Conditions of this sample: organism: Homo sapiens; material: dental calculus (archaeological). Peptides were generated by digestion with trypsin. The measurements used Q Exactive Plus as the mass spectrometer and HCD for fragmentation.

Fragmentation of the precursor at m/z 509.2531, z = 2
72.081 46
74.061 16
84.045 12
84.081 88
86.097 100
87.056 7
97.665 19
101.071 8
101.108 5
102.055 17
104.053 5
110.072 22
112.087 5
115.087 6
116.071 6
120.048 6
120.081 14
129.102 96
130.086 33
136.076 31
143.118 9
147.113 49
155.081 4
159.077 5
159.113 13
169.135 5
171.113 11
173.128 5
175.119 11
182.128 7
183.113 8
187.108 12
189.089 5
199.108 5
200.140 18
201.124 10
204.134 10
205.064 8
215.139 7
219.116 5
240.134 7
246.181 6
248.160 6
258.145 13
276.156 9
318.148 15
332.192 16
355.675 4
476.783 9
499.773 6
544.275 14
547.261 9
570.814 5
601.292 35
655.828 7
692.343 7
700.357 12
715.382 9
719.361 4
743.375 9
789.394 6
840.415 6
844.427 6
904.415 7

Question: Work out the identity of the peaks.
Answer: y1 +K at 147.113; y2 +G at 204.134; y4 +GA at 332.192; y6 +PN(+0.98) at 544.275; y7 +G at 601.292; y8 +V at 700.357; y10 +GM(+15.99) at 904.415; b2 +IG at 171.113; b3 +M(+15.99) at 318.148; y1-H2O at 129.102; y1-NH3 at 130.086; y2-NH3 at 187.108; y3-NH3 at 258.145; y10-CH4SO at 840.415; a2 at 143.118; immonium V at 72.081; immonium K-NH3 at 84.081; immonium L/I at 86.097; immonium K at 101.108; immonium M at 104.053

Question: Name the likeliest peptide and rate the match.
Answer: {"IGM(+15.99)VGPN(+0.98)GAGK": 0.98}